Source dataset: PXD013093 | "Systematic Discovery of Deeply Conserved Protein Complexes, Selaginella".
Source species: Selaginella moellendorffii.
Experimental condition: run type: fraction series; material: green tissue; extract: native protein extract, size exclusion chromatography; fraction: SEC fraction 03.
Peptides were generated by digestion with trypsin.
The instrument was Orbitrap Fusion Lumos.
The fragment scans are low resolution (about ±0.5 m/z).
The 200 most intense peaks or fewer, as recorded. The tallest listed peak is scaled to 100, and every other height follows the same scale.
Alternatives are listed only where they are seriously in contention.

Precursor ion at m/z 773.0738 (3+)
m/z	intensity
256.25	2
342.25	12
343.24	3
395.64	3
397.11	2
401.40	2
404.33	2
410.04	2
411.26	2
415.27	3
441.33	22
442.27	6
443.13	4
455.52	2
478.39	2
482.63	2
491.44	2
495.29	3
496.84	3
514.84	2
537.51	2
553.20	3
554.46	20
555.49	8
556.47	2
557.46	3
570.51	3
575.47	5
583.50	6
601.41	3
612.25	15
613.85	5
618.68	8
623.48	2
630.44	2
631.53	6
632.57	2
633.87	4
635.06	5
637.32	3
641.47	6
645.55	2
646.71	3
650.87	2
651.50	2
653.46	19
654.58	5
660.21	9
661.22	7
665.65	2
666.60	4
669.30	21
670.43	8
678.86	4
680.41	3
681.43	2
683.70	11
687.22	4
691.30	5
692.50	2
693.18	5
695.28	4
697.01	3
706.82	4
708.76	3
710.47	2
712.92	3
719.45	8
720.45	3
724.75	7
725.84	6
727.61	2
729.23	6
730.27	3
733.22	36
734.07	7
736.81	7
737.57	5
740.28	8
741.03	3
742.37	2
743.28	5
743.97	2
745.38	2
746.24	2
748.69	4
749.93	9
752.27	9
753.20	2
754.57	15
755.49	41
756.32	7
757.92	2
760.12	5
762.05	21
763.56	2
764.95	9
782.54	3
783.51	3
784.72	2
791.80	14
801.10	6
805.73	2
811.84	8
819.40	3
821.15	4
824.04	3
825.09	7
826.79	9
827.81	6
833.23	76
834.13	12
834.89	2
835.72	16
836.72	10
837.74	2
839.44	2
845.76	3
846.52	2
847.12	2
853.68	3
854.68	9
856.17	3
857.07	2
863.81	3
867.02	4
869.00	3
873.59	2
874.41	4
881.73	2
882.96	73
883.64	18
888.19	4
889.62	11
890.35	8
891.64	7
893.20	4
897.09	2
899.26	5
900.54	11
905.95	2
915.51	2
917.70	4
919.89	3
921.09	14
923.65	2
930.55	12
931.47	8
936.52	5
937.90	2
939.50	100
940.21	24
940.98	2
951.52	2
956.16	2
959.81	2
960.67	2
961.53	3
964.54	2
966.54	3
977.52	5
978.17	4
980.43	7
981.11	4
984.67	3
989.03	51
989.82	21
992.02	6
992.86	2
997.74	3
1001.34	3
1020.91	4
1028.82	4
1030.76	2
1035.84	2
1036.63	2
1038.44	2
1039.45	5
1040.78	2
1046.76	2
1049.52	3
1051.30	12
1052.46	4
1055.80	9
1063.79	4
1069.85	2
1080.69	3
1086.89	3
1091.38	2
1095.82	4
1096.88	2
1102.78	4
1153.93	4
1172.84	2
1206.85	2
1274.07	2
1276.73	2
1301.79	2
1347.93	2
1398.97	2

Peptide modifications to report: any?
Yes, specifically acetylation on the N-terminus.

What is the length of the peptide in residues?
The peptide has 22 residues.

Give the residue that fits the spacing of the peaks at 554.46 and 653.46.
Between the peaks lies a gap of 99.00, matching valine (V), for which the residue mass is 99.07.

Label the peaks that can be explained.
612.25 = y11^2 | 669.30 = y13^2 | 733.22 = y14^2 | 833.23 = y16^2 | 342.25 = b3 | 441.33 = b4 | 554.46 = b5 | 653.46 = b6 | 754.57 = b7 | 853.68 = b8 | 826.79 = b16^2 | 442.27 = b4+i | 555.49 = b5+i | 654.58 = b6+i

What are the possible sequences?
(ac)-ADIVLVTVQGGGHFNTGMLFAK (confidence 99%)

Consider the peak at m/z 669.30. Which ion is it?
Peak m/z 669.30 -> y13^2: the last 13 residues (GGGHFNTGMLFAK), charge 2+.

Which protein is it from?
Glycosyltransferase (SELMODRAFT_144884, D8R9K6), residues 2 to 23 (not unique: other genes encoding it, 1).

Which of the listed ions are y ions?
y11, y13, y14 and y16.

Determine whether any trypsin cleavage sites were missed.
No.